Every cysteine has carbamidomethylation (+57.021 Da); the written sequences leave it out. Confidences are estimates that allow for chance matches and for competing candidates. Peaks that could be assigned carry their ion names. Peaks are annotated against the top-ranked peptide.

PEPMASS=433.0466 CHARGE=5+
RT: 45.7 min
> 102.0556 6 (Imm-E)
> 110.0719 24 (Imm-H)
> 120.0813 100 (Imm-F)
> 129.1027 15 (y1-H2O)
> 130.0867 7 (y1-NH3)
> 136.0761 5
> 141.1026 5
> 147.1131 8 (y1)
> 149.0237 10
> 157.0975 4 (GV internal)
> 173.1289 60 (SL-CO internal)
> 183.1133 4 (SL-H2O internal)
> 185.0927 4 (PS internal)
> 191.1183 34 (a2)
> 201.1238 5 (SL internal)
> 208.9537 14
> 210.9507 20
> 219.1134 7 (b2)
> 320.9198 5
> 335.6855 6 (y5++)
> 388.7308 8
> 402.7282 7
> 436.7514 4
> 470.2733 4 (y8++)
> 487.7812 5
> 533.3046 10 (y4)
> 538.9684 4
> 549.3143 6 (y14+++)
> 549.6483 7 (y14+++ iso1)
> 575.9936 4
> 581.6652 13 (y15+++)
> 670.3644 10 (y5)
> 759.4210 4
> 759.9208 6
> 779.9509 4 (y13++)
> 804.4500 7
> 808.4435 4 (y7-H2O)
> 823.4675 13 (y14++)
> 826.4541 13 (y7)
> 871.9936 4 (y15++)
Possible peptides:
  AFSLPSNLRVHLGVHTREK (99%)
Modified residues: none
Chemical formula: C96H157N31O26
Calculated mass: 2160.1916 Da
Mass error: +2.3 ppm
Explained intensity: 78%
Bonds covered: 9 of 18
Source protein: Zinc finger protein 227 (ZNF227, Q86WZ6)
Protein's organism: Homo sapiens
Observed mass: 2160.197 Da
Residues the ladder does not order: A1-F2, S3-L4, N7-H11, G13-V14, T16-E18

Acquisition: The sample is from Homo sapiens. Experimental condition: material: cells; method: Q Exactive LC-MS/MS. For these spectra the fragmentation method was HCD.